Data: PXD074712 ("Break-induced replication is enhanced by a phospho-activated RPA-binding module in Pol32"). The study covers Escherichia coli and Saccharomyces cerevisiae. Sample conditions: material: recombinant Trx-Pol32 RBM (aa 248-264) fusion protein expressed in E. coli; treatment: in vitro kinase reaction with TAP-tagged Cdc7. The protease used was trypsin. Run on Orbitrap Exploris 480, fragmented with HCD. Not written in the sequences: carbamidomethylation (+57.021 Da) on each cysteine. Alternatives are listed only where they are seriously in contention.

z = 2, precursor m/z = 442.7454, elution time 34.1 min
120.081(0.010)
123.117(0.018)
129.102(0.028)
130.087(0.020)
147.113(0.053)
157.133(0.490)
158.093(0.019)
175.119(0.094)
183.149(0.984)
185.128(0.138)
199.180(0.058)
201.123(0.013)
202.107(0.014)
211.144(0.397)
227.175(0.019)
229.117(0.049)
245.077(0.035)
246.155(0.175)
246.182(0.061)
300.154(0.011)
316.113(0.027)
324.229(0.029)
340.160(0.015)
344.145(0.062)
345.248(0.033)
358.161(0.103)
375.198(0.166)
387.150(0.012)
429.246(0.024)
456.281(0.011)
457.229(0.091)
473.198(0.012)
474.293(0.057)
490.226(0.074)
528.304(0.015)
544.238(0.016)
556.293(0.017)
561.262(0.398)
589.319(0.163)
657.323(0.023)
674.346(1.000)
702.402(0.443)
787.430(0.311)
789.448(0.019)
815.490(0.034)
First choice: PIIADEAR
Certainty: 0.99
PTMs: none
Formula: C38H65N11O13
Theoretical neutral mass: 883.4763 Da
Error: -0.1 ppm
Matched intensity: 77%
Protein: Pyruvate dehydrogenase E1 component (aceE, P0AFG9)
Position in protein: 518-525
Taxon: Escherichia coli
Measured neutral mass: 883.476 Da
Fragment ions:
120.081(0.010) <none>
123.117(0.018) <none>
129.102(0.028) <none>
130.087(0.020) <none>
147.113(0.053) <none>
157.133(0.490) <int IA-CO>
158.093(0.019) <y1-NH3+>
175.119(0.094) <y1+>
183.149(0.984) <a2+>
185.128(0.138) <int IA>
199.180(0.058) <int II-CO>
201.123(0.013) <none>
202.107(0.014) <none>
211.144(0.397) <b2+>
227.175(0.019) <int II>
229.117(0.049) <none>
245.077(0.035) <int DE>
246.155(0.175) <y2+>
246.182(0.061) <none>
300.154(0.011) <int IAD>
316.113(0.027) <int ADE>
324.229(0.029) <b3+>
340.160(0.015) <none>
344.145(0.062) <none>
345.248(0.033) <none>
358.161(0.103) <none>
375.198(0.166) <y3+>
387.150(0.012) <int ADEA>
429.246(0.024) <none>
456.281(0.011) <none>
457.229(0.091) <none>
473.198(0.012) <y4-NH3+>
474.293(0.057) <none>
490.226(0.074) <y4+>
528.304(0.015) <none>
544.238(0.016) <y5-NH3+>
556.293(0.017) <none>
561.262(0.398) <y5+>
589.319(0.163) <none>
657.323(0.023) <y6-NH3+>
674.346(1.000) <y6+>
702.402(0.443) <none>
787.430(0.311) <y7+>
789.448(0.019) <none>
815.490(0.034) <none>